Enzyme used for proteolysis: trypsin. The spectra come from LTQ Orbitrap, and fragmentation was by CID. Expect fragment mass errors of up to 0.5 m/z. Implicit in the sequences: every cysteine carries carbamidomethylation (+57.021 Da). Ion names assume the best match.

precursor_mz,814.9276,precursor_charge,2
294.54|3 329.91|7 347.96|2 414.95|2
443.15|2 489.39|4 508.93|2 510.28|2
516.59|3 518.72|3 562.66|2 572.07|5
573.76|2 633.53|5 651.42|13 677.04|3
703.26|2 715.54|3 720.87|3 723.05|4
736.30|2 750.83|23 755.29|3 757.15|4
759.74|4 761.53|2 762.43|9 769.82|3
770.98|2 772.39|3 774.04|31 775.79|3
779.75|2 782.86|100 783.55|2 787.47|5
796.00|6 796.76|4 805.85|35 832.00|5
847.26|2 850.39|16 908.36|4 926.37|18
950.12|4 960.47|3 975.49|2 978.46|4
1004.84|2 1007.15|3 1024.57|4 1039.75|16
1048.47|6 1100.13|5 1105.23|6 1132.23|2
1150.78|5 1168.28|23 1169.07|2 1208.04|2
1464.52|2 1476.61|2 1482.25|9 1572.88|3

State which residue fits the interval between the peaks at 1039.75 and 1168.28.
They sit 128.53 apart, and that matches glutamate (E) (residue mass 129.04).

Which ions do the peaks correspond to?
805.85: parent-H2O++
750.83: y12++
1168.28: y9+
926.37: y7+
850.39: b7+
1039.75: y8+
651.42: y5+
762.43: y6-NH3+
572.07: b5-H2O+
978.46: b8+
960.47: b8-H2O+
677.04: y11++
443.15: b4-H2O+
703.26: b6+

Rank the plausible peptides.
EM[+15.9949]AIELFKPFLM[+15.9949]K
Probability: 99%
Close rivals: none close